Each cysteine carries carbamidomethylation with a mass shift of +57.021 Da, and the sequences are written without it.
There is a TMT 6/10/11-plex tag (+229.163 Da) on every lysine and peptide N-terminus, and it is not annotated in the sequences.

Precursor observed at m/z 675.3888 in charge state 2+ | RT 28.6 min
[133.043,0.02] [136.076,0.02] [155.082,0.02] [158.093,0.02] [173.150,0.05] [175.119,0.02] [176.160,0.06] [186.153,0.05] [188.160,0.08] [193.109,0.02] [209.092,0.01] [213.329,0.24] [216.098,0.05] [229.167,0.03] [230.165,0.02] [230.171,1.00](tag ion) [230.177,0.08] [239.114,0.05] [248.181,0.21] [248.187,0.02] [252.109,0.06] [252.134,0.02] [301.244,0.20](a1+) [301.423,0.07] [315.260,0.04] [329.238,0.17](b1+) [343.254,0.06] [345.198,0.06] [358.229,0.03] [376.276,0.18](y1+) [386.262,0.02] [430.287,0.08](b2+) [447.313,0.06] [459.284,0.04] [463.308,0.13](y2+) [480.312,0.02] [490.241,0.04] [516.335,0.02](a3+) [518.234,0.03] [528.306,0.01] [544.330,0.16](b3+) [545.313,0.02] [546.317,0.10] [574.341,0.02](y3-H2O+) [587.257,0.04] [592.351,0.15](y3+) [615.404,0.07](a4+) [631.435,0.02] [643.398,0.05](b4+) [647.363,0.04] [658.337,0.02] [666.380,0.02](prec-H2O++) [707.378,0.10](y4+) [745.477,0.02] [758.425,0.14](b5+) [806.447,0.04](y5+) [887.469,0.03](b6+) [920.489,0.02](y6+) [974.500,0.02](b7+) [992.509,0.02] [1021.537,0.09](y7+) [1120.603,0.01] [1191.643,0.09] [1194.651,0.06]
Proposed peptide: VTNVDESK, probability 99%
Formula: C52[13C]8H102N12[15N]2O20 | Mass error: +2.0 ppm | Intensity explained: 57% | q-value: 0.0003 | Order not fixed by the main ion series: none

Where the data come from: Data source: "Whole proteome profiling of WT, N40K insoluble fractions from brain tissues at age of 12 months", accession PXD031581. The sample analysed here came from Mus musculus. Sample details: run type: fraction series; material: hippocampus; time: 12 months of age; extract: RIPA-insoluble fraction (8 M urea, 2% SDS); tmt mix: wild type and N40K transgenic; fraction: 34. Digest: trypsin. Instrument and fragmentation method: Q Exactive HF, HCD.